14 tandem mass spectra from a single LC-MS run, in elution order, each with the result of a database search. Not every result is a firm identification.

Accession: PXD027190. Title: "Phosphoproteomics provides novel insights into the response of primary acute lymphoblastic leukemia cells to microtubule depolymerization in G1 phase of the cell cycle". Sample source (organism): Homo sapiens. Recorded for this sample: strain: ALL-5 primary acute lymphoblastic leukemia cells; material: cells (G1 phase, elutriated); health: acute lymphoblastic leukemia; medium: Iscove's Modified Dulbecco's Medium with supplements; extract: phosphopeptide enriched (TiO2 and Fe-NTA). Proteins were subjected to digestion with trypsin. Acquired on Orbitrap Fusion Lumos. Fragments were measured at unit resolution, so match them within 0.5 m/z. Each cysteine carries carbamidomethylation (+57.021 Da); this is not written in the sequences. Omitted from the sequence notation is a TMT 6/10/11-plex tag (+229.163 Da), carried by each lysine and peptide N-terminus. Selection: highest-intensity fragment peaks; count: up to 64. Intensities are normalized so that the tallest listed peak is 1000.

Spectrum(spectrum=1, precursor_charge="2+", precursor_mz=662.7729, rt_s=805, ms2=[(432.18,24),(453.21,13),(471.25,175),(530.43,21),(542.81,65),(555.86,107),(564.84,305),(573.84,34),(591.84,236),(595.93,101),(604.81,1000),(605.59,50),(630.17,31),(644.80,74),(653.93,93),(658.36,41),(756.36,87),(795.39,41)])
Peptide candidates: {"ATS[+79.9663]PESTS[+79.9663]R": "uncertain, 40%", "ATS[+79.9663]PES[+79.9663]TSR": "outside chance, 30%", "ATS[+79.9663]PEST[+79.9663]SR": "outside chance, 10%"}
Protein match: Formin-binding protein 4 (FNBP4, Q8N3X1)
Fragment assignments (first sequence): 432.18 = y4-H3PO4 | 471.25 = b3-H3PO4 | 530.43 = y4 | 653.93 = precursor-H2O++ | 658.36 = y6-H3PO4 | 756.36 = y6 | 795.39 = b5

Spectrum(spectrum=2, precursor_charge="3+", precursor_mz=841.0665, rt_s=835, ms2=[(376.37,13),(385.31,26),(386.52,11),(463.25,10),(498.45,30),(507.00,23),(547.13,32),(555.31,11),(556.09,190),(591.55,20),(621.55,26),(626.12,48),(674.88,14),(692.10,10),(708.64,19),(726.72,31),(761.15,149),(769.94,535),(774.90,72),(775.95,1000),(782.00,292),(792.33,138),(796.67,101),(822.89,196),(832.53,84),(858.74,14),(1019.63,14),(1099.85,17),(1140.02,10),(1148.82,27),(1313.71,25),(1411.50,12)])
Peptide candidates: {"RVQRPEDAS[+79.9663]GGSS[+79.9663]PSGTSK": "favoured, 65%", "RVQRPEDASGGS[+79.9663]S[+79.9663]PSGTSK": "outside chance, 15%", "RVQRPEDAS[+79.9663]GGS[+79.9663]SPSGTSK": "outside chance, 10%"}
Protein match: Ena/VASP-like protein (EVL, Q9UI08)
Fragment assignments (first sequence): 385.31 = b4++ | 498.45 = b6++ | 556.09 = b7++ | 591.55 = b8++ | 621.55 = y4 | 626.12 = b9-H3PO4++ | 726.72 = b12-H3PO4++ | 769.94 = b4 | 1313.71 = y12-H3PO4

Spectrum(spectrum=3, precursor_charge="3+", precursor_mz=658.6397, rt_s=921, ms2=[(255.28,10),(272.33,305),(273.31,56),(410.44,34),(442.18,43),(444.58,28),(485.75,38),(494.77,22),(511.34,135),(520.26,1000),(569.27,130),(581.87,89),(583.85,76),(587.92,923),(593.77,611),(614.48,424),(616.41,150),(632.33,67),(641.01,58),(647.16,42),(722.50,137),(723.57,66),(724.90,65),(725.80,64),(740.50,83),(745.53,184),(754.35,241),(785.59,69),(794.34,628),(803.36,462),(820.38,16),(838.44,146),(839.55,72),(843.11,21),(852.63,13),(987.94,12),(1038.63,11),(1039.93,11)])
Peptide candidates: {"TLPANRSS[+79.9663]PSGASS[+79.9663]PR": "favoured, 70%", "TLPANRS[+79.9663]SPSGASS[+79.9663]PR": "outside chance, 5%"}
Fragment assignments (first sequence): 272.33 = y2 | 511.34 = y14+++ | 520.26 = b8-H3PO4++ | 569.27 = b8++ | 724.90 = b12++ | 740.50 = y8-H3PO4 | 803.36 = b14-H3PO4++ | 838.44 = y8 | 839.55 = y8 13C | 843.11 = b14-H2O++ | 1038.63 = b8-H3PO4

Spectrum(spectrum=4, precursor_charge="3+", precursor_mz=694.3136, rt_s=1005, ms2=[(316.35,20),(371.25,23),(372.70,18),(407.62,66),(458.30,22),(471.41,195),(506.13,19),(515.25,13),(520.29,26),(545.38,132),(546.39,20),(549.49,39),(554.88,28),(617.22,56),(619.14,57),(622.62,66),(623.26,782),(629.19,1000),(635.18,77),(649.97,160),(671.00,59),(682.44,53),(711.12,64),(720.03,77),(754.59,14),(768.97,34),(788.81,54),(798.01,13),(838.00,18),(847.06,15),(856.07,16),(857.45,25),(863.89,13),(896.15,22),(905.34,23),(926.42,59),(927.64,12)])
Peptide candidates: {"SSARLS[+79.9663]QS[+79.9663]SQDSSPVR": "uncertain, 50%", "SSARLS[+79.9663]QSS[+79.9663]QDSSPVR": "uncertain, 40%"}
Protein match: Histone acetyltransferase KAT7 (KAT7, O95251)
Fragment assignments (first sequence): 316.35 = b4++ | 371.25 = y3 | 407.62 = b6-H3PO4++ | 458.30 = y4 | 471.41 = b7-H3PO4++ | 520.29 = b7++ | 545.38 = y5 | 546.39 = y5 13C | 554.88 = b8-H3PO4++ | 720.03 = b11-H3PO4++ | 768.97 = b11++ | 857.45 = y8-H2O | 905.34 = b15-H3PO4++

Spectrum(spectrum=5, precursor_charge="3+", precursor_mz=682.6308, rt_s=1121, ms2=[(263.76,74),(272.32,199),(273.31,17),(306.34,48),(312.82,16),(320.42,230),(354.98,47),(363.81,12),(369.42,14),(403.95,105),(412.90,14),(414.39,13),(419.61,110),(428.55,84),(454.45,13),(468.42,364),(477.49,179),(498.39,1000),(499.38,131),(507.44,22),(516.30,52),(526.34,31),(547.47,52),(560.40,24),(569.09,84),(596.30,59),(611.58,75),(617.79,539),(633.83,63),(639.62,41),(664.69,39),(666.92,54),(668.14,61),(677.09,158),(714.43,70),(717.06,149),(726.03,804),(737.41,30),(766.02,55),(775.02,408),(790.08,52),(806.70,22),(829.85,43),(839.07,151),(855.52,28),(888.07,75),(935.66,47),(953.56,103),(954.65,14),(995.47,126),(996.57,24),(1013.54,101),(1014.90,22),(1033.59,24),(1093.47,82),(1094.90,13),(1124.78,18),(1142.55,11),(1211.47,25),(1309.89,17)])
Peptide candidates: {"RAS[+79.9663]ISEPS[+79.9663]DTDPEPR": "favoured, 80%", "RAS[+79.9663]IS[+79.9663]EPSDTDPEPR": "outside chance, 15%"}
Protein match: Serine/threonine-protein kinase 11-interacting protein (STK11IP, Q8N1F8)
Fragment assignments (first sequence): 263.76 = b3-H3PO4++ | 272.32 = y2 | 320.42 = b4-H3PO4++ | 403.95 = b5-H2O++ | 428.55 = b6-H3PO4++ | 468.42 = b6-H2O++ | 477.49 = b6++ | 498.39 = y4 | 499.38 = y4 13C | 547.47 = y9++ | 560.40 = b8-H3PO4++ | 617.79 = b9-H3PO4++ | 639.62 = b4-H3PO4 | 666.92 = b9++ | 677.09 = precursor-H2O+++ | 714.43 = y6 | 726.03 = b11-H3PO4++ | 737.41 = b4 | 766.02 = b11-H2O++ | 775.02 = b11++ | 839.07 = b13-H3PO4++ | 855.52 = b6-H3PO4 | 953.56 = b6 | 954.65 = b6 13C | 995.47 = y9-H3PO4 | 1033.59 = b7-NH3 | 1093.47 = y9

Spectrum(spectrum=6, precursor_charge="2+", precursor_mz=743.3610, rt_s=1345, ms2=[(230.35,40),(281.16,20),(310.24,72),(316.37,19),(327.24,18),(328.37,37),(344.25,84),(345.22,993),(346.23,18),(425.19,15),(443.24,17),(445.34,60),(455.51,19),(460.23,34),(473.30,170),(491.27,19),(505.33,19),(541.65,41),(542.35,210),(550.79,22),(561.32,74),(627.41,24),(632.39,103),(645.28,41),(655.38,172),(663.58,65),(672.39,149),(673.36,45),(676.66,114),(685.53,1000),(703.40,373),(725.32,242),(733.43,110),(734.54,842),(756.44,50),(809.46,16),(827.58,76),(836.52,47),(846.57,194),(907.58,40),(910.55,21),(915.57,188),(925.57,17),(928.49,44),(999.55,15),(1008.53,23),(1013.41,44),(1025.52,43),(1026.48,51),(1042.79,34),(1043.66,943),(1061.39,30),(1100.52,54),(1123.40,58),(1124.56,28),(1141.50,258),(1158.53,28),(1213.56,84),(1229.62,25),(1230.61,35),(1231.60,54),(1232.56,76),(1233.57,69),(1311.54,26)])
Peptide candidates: {"NES[+79.9663]LTATDGLR": "secure, 98%"}
Formula: C55[13C]4H102N16[15N]O25P
Mass error: -0.0 ppm
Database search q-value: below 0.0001
Protein match: SH3 and PX domain-containing protein 2A (SH3PXD2A, Q5TCZ1)
Order not shown by the fragments: G9-L10
Fragment assignments: 327.24 = y3-H2O | 344.25 = b1 | 345.22 = y3 | 443.24 = y4-NH3 | 445.34 = a2 | 460.23 = y4 | 473.30 = b2 | 542.35 = b3-H3PO4 | 561.32 = y5 | 632.39 = y6 | 655.38 = b4-H3PO4 | 725.32 = a4 | 733.43 = y7 | 734.54 = precursor-H2O++ | 756.44 = b5-H3PO4 | 827.58 = b6-H3PO4 | 836.52 = b5-H2O | 846.57 = y8 | 907.58 = b6-H2O | 915.57 = y9-H3PO4 | 928.49 = b7-H3PO4 | 1008.53 = b7-H2O | 1013.41 = y9 | 1026.48 = b7 | 1043.66 = b8-H3PO4 | 1100.52 = b9-H3PO4 | 1141.50 = b8 | 1213.56 = b10-H3PO4 | 1311.54 = b10

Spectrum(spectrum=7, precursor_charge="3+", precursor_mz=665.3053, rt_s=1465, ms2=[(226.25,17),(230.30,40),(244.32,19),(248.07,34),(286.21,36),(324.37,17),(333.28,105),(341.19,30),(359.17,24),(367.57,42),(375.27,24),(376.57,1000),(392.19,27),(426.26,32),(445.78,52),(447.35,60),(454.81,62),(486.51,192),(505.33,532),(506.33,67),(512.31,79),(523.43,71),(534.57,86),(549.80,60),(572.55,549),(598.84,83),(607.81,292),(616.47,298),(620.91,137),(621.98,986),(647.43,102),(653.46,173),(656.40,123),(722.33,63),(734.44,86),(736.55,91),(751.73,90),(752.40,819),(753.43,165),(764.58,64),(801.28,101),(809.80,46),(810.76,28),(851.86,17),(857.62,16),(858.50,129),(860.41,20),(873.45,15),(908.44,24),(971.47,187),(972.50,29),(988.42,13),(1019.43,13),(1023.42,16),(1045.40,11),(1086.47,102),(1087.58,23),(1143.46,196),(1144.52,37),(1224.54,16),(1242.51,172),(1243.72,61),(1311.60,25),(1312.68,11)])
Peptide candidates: {"SQS[+79.9663]MDIDGVSCEK": "favoured, 70%", "S[+79.9663]QSMDIDGVSCEK": "outside chance, 25%"}
Protein match: Ubiquitin conjugation factor E4 B (UBE4B, O95155)
Fragment assignments (first sequence): 333.28 = y3++ | 359.17 = y1-NH3 | 376.57 = y4++ | 426.26 = y5++ | 445.78 = y6-H2O++ | 454.81 = y6++ | 486.51 = b6++ | 505.33 = y2 | 506.33 = y2 13C | 512.31 = y7++ | 523.43 = b8-H3PO4++ | 572.55 = b8++ | 616.47 = b10-H3PO4++ | 621.98 = b9++ | 647.43 = y3-H2O | 656.40 = b10-H2O++ | 734.44 = y4-H2O | 736.55 = b11-H2O++ | 752.40 = y4 | 753.43 = y4 13C | 801.28 = b12-H2O++ or b12-NH3++ | 809.80 = b12++ | 873.45 = b6-H3PO4 | 908.44 = y6 | 971.47 = b6 | 972.50 = b6 13C | 988.42 = b7-H3PO4 | 1023.42 = y7 | 1045.40 = b8-H3PO4 | 1086.47 = b7 | 1087.58 = b7 13C | 1143.46 = b8 | 1242.51 = b9 | 1311.60 = b10-H2O | 1312.68 = b10-H2O 13C

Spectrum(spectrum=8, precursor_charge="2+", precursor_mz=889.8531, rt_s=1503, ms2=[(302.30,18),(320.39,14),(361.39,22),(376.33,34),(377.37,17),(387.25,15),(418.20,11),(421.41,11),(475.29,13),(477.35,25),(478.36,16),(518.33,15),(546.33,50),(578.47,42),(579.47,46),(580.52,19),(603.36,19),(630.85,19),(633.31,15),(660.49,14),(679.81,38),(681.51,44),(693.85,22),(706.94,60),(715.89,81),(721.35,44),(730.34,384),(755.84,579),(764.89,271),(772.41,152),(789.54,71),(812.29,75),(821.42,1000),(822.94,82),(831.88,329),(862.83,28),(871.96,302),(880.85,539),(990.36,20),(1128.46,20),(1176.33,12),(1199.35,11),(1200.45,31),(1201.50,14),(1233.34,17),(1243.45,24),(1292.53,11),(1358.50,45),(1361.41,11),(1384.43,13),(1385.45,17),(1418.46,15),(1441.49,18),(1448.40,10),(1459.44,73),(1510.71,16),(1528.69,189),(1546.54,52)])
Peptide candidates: {"MGGAGGEGS[+79.9663]DDDTSLT": "secure, 99%"}
Formula: C63[13C]4H109N17[15N]O34PS
Mass error: +0.0 ppm
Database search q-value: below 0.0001
Protein match: START domain-containing protein 10 (STARD10, Q9Y365)
Order not shown by the fragments: G2-A4, G5-E7, G8-D10, L15-T16
Fragment assignments: 361.39 = b1 | 546.33 = b4 | 772.41 = b7-NH3 | 789.54 = b7 | 880.85 = precursor-H2O++ | 1128.46 = b10 | 1243.45 = b11 | 1358.50 = b12 | 1459.44 = b13 | 1528.69 = b14-H2O | 1546.54 = b14

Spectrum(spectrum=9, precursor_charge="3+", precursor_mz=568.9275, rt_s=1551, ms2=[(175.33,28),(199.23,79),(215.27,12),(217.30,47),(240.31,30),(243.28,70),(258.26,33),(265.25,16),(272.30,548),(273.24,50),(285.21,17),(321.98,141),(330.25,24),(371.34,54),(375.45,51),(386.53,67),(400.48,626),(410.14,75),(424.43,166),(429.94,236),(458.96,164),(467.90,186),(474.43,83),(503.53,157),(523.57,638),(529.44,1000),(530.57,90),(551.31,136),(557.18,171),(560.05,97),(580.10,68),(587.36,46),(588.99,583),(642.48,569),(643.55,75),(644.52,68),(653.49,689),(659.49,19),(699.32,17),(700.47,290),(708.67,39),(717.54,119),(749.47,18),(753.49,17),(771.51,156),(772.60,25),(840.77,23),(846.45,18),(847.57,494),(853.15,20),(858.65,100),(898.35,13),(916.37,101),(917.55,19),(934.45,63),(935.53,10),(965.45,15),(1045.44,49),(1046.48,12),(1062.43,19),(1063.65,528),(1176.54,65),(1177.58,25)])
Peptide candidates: {"SS[+79.9663]TDFSELEQPR": "uncertain, 55%", "S[+79.9663]STDFSELEQPR": "outside chance, 30%", "SST[+79.9663]DFSELEQPR": "outside chance, 10%"}
Protein match: Leucine zipper protein 1 (LUZP1, Q86V48)
Fragment assignments (first sequence): 175.33 = y1 | 272.30 = y2 | 321.98 = y5++ | 400.48 = y3 | 424.43 = b5++ | 429.94 = y7++ | 458.96 = b6-H2O++ | 467.90 = b6++ | 503.53 = y8++ | 523.57 = b7-H2O++ | 529.44 = y4 | 530.57 = y4 13C | 580.10 = b8-H2O++ | 588.99 = b8++ | 642.48 = y5 | 643.55 = y5 13C | 653.49 = b9++ | 700.47 = b4 | 708.67 = b10-H2O++ | 771.51 = y6 | 772.60 = y6 13C | 847.57 = b5 | 858.65 = y7 | 934.45 = b6 | 935.53 = b6 13C | 1063.65 = b7 | 1176.54 = b8 | 1177.58 = b8 13C

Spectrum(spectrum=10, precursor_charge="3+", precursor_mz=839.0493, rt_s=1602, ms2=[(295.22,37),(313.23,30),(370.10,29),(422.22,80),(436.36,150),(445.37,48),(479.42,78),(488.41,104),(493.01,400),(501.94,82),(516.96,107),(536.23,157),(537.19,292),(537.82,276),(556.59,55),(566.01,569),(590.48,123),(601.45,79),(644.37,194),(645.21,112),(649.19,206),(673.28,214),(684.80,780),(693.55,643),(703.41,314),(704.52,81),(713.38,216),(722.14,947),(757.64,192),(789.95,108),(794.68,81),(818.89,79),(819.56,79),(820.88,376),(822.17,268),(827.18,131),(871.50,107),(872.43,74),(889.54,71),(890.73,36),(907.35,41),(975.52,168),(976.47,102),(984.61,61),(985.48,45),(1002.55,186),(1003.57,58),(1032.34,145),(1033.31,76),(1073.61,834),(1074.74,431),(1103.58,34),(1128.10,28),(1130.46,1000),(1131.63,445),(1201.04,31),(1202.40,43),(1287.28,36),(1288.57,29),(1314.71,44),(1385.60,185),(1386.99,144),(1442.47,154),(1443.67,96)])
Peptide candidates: {"ASSDIVSLAGPS[+79.9663]AGPGSSEGGCSR": "outside chance, 35%", "ASSDIVSLAGPSAGPGSS[+79.9663]EGGCSR": "outside chance, 30%", "ASSDIVSLAGPSAGPGS[+79.9663]SEGGCSR": "outside chance, 25%"}
Protein match: Protein FAM110A (FAM110A, Q9BQ89)
Fragment assignments (first sequence): 422.22 = y3 | 501.94 = b8++ | 536.23 = y5 | 566.01 = b10++ | 644.37 = y14-H3PO4++ | 649.19 = b12-H3PO4++ | 673.28 = y15-H3PO4++ | 693.55 = y14++ | 703.41 = b5 | 704.52 = b5 13C | 722.14 = y15++ | 757.64 = y16++ | 789.95 = b16-H3PO4++ | 871.50 = b7-H2O | 872.43 = b7-H2O 13C | 889.54 = b7 | 890.73 = b7 13C | 907.35 = y19++ | 984.61 = b8-H2O | 985.48 = b8-H2O 13C | 1002.55 = b8 | 1003.57 = b8 13C | 1032.34 = y11-H2O | 1033.31 = y11-H2O 13C | 1073.61 = b9 | 1074.74 = b9 13C | 1288.57 = y13 | 1385.60 = y14 | 1442.47 = y15

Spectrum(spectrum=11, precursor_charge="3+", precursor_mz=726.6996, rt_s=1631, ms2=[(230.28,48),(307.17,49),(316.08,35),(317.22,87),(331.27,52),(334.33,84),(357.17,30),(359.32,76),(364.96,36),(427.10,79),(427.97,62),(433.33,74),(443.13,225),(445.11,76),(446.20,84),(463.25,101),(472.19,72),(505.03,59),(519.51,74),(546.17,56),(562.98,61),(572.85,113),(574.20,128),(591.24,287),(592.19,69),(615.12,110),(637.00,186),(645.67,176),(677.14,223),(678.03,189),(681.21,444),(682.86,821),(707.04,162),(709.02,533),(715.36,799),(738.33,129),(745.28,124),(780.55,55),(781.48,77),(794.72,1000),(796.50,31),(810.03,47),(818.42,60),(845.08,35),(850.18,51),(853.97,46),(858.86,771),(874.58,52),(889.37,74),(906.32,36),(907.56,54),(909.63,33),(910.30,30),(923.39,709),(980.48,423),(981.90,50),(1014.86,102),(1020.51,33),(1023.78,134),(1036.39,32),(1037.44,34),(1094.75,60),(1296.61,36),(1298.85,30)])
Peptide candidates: {"LKSSTS[+79.9663]FANIQENSN": "uncertain, 55%", "LKSST[+79.9663]SFANIQENSN": "outside chance, 20%", "LKSS[+79.9663]TSFANIQENSN": "outside chance, 10%", "LKS[+79.9663]STSFANIQENSN": "outside chance, 10%"}
Protein match: Osteopetrosis-associated transmembrane protein 1 (OSTM1, Q86WC4)
Fragment assignments (first sequence): 316.08 = y3-H2O | 317.22 = y3-NH3 | 334.33 = y3 | 446.20 = y4-NH3 | 463.25 = y4 | 574.20 = y5-NH3 | 591.24 = y5 | 592.19 = y5 13C | 645.67 = b7++ | 681.21 = b8++ | 738.33 = b9++ | 745.28 = b10-H3PO4++ | 794.72 = b10++ | 818.42 = y7 | 858.86 = b11++ | 874.58 = b4 | 889.37 = y8 | 923.39 = b12++ | 980.48 = b13++ | 1014.86 = b14-H2O++ or b14-NH3++ | 1023.78 = b14++ | 1036.39 = y9

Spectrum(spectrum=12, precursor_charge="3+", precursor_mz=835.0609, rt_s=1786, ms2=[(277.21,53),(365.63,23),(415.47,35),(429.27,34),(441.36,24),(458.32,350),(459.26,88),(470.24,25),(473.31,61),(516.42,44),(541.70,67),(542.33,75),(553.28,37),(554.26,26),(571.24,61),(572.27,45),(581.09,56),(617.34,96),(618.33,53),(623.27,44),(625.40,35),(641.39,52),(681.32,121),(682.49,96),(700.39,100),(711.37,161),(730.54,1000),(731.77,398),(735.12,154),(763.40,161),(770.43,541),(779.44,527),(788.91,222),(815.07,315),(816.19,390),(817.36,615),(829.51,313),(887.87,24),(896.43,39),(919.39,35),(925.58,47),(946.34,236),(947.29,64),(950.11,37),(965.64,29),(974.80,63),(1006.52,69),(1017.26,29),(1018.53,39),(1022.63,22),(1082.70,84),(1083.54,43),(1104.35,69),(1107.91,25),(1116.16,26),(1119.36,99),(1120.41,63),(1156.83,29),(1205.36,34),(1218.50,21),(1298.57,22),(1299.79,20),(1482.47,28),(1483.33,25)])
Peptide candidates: {"GAASTLVPGVSETSAS[+79.9663]PGS[+79.9663]PSVR": "probable, 95%"}
Formula: C96[13C]4H170N27[15N]O42P2
Mass error: +0.1 ppm
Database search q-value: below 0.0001
Protein match: Helicase SRCAP (SRCAP, Q6ZRS2)
Order not shown by the fragments: G1-A3, P8-V10, S11-E12, S14-A15, S16-G18, P20-R23
Fragment assignments: 429.27 = b3 | 441.36 = y4-NH3 | 458.32 = y4 | 459.26 = y4 13C | 516.42 = b4 | 617.34 = b5 | 625.40 = y5 | 681.32 = y7-H3PO4 | 700.39 = b13++ | 711.37 = y13++ | 730.54 = b6 | 735.12 = b14-H2O++ | 770.43 = b15-H2O++ | 779.44 = y7 or b15++ | 788.91 = y16-H3PO4++ | 829.51 = b7 | 919.39 = y9-H3PO4 | 946.34 = y8 | 947.29 = y8 13C | 965.64 = b9-H2O | 1006.52 = y10-H3PO4 | 1082.70 = b10 | 1083.54 = b10 13C | 1104.35 = y10 | 1205.36 = y11

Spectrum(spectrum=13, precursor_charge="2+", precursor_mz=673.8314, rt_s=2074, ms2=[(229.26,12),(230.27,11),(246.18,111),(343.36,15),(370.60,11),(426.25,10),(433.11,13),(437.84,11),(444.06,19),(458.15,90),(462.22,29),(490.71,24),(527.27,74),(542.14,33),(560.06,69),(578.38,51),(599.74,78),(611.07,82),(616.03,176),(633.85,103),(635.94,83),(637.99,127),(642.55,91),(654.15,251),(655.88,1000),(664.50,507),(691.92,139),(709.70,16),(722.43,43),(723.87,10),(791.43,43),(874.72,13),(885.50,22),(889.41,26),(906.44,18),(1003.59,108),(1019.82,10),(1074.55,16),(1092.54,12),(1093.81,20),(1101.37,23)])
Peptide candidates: {"LDS[+79.9663]FLSEAR": "secure, 98%"}
Formula: C53[13C]4H93N13[15N]O21P
Mass error: +0.0 ppm
Protein match: Zinc finger protein 318 (ZNF318, Q5VUA4)
Order not shown by the fragments: L1-D2, F4-L5, S6-E7, A8-R9
Fragment assignments: 246.18 = y2 | 458.15 = b2 | 462.22 = y4 | 527.27 = b3-H3PO4 | 664.50 = precursor-H2O++ | 722.43 = y6 | 791.43 = y7-H3PO4 | 885.50 = b5 | 889.41 = y7 | 906.44 = y8-H3PO4 | 1003.59 = b7-H3PO4 | 1074.55 = b8-H3PO4

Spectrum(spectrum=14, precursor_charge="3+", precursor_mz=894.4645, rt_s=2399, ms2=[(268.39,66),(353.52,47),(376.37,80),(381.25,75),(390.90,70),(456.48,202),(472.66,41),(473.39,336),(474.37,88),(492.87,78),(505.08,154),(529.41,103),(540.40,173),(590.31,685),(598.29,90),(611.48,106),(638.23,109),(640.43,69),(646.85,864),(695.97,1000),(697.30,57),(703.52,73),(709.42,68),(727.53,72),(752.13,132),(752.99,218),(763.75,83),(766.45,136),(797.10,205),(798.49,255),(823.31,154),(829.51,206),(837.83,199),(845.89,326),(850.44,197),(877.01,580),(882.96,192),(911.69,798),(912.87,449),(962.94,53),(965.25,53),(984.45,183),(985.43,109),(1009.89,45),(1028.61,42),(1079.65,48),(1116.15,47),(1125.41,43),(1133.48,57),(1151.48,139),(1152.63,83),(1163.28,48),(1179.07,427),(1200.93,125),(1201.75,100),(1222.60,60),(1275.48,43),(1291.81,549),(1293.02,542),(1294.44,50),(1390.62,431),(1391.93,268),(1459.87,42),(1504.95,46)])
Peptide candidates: {"SVLPTAIPAVLPAAS[+79.9663]PCSS[+79.9663]PK": "probable, 90%", "SVLPTAIPAVLPAAS[+79.9663]PCS[+79.9663]SPK": "outside chance, 5%"}
Formula: C108[13C]8H197N25[15N]2O38P2S
Mass error: -0.0 ppm
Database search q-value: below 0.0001
Protein match: Serine/threonine-protein kinase D3 (PRKD3, O94806)
Order not shown by the fragments: S1-L3, P4-T5, P12-A13, P16-S18
Fragment assignments (first sequence): 376.37 = y1 | 456.48 = b7++ | 473.39 = y2 | 474.37 = y2 13C | 492.87 = y6++ | 505.08 = b8++ | 529.41 = b3 | 540.40 = b9++ | 590.31 = b10++ | 598.29 = y9-H3PO4++ | 640.43 = y3 | 646.85 = b11++ or y10-H3PO4++ | 695.97 = y10++ | 703.52 = y11-H3PO4++ | 727.53 = b5 | 766.45 = b14++ | 798.49 = b6 | 837.83 = y13++ | 877.01 = y14-H2O++ | 911.69 = b7 | 912.87 = b7 13C | 984.45 = y6 | 985.43 = y6 13C | 1079.65 = b9 | 1151.48 = y7 | 1152.63 = y7 13C | 1222.60 = y8 | 1275.48 = y9-H2O | 1291.81 = b11 | 1390.62 = y10 | 1459.87 = b13